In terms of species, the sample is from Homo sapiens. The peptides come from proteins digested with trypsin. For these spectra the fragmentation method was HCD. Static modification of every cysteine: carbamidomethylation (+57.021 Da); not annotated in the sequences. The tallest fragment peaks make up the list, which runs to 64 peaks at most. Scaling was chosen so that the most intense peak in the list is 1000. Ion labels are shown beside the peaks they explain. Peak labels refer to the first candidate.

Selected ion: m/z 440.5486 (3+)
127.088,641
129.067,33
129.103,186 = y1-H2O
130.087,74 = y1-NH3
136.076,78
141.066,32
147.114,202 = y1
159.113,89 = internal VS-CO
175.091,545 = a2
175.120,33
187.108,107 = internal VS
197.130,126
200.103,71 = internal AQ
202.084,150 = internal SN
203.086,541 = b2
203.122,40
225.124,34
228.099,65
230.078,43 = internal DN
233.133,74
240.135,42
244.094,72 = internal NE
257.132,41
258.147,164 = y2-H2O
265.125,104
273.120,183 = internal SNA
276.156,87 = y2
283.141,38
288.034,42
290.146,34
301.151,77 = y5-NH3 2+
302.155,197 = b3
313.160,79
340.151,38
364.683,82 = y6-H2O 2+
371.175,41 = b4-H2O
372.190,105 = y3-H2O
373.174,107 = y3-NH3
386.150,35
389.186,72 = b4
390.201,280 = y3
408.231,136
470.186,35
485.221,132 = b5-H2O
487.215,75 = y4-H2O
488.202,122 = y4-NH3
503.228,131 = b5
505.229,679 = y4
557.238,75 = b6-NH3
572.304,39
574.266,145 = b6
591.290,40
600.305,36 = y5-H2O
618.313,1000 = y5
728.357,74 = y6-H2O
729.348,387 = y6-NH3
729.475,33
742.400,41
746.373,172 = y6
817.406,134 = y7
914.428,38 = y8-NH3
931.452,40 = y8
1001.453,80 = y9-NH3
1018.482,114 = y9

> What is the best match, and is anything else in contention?
AMVSNAQLDNEK
Estimated confidence: firm, 99%
Could also be: n/a